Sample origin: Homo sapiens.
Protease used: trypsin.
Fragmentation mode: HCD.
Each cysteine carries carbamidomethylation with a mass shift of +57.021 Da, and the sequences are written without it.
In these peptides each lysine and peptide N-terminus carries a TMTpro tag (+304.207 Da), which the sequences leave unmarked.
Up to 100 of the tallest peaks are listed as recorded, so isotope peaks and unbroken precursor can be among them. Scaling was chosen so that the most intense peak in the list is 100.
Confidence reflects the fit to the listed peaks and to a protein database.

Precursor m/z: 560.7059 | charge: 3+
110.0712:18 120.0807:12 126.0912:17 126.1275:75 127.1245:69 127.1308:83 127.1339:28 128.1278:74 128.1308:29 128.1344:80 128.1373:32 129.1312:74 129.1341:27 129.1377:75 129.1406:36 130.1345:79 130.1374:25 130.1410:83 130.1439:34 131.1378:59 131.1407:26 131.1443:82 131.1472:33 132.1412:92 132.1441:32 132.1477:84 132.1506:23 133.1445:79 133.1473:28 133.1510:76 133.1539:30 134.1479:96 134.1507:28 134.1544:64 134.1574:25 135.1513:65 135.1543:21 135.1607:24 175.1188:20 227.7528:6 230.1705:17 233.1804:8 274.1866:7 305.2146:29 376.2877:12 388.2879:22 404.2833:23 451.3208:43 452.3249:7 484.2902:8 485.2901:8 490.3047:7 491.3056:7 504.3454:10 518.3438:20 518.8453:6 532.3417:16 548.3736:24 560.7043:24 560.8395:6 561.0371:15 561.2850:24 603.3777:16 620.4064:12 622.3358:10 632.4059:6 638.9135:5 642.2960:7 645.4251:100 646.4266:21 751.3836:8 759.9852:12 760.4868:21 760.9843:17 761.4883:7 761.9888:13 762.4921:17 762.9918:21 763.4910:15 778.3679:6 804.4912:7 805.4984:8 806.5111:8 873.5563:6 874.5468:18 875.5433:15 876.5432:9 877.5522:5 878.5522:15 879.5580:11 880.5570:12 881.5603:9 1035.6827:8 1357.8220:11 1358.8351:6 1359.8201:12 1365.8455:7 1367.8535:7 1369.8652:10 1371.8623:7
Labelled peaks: y1 = 451.3208; y2 = 548.3736; y3 = 645.4251; y6++ = 638.9135; b1 = 404.2833; b2 = 532.3417; b3 = 603.3777; b4 = 1035.6827; b4++ = 518.3438; a1 = 376.2877; a2 = 504.3454; precursor+++ = 560.7043; internal QAK = 632.4059; tag ion = 305.2146; tag reporter = 126.1275; tag reporter = 127.1245; tag reporter = 127.1308; tag reporter = 127.1339; tag reporter = 128.1278; tag reporter = 128.1308; tag reporter = 128.1344; tag reporter = 128.1373; tag reporter = 129.1312; tag reporter = 129.1341; tag reporter = 129.1377; tag reporter = 129.1406; tag reporter = 130.1345; tag reporter = 130.1374; tag reporter = 130.1410; tag reporter = 130.1439; tag reporter = 131.1378; tag reporter = 131.1407; tag reporter = 131.1443; tag reporter = 131.1472; tag reporter = 132.1412; tag reporter = 132.1441; tag reporter = 132.1477; tag reporter = 132.1506; tag reporter = 133.1445; tag reporter = 133.1473; tag reporter = 133.1510; tag reporter = 133.1539; tag reporter = 134.1479; tag reporter = 134.1507; tag reporter = 134.1544; tag reporter = 134.1574; tag reporter = 135.1513; tag reporter = 135.1543; tag reporter = 135.1607; y1 isotope = 452.3249; b4++ isotope = 518.8453; precursor+++ isotope = 561.0371; y3 isotope = 646.4266
Sequence: VQAKPPK [0.99]
Chemical formula: C59[13C]21H137N13[15N]6O18
Theoretical neutral mass: 1679.0916 Da
Precursor mass error: +2.6 ppm
Protein match: Chromodomain-helicase-DNA-binding protein 1 (CHD1, O14646)
Protein positions: 74-80
Precursor neutral mass: 1679.096 Da